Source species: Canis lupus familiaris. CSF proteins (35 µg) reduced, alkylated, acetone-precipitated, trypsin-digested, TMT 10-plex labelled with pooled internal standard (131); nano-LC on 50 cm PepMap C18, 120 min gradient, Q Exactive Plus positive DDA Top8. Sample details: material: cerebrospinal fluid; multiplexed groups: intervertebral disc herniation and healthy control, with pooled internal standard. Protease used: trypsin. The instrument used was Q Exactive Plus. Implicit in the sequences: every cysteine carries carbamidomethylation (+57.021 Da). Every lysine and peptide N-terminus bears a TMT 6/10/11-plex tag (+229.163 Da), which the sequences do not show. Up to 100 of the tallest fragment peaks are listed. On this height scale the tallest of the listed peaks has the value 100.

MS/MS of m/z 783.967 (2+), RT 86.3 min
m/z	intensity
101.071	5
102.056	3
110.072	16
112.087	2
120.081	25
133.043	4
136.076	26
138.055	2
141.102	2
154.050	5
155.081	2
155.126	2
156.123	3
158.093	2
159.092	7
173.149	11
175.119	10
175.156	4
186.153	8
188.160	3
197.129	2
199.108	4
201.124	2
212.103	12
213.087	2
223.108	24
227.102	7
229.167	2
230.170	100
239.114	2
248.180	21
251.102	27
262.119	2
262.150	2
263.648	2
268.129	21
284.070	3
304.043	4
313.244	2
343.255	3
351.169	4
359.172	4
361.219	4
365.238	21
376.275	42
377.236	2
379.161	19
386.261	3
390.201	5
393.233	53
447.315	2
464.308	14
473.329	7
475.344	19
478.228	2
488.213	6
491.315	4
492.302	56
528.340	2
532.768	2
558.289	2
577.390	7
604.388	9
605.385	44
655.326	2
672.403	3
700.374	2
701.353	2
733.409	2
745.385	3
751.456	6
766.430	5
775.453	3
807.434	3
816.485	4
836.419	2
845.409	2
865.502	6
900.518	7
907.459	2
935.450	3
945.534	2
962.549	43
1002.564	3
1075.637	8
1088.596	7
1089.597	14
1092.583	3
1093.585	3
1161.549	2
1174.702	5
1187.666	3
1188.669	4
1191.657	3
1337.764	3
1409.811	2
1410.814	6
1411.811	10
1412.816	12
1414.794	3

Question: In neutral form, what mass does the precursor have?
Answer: 1565.919 Da, from (m/z − 1.00728) × 2.

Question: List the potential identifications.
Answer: YVLPNFEVK
ID confidence: secure

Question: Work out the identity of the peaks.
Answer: y1 376.275; y2 475.344; y3 604.388; y4 751.456; y5 865.502; y6 962.549; y7 1075.637; y8 1174.702; b1 393.233; b2 492.302; b3 605.385; b5 816.485; b7 1092.583; b8 1191.657; b6-H2O 945.534; a1 365.238; a2 464.308; a3 577.390; prec-NH3 2+ 775.453; internal PN 212.103; internal NF 262.119; internal PNF 359.172; internal PNFE 488.213; E immonium 102.056; F immonium 120.081; Y immonium 136.076; tag ion 230.170; b7 M+1 1093.585

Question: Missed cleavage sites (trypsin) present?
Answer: Count: 0.

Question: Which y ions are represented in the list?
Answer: y1, y2, y3, y4, y5, y6, y7 and y8.

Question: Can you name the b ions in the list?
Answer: b1, b2, b3, b5, b7 and b8.

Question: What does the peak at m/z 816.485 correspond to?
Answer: m/z 816.485 is assigned as b5, that is, the first 5 residues (YVLPN), charge 1+.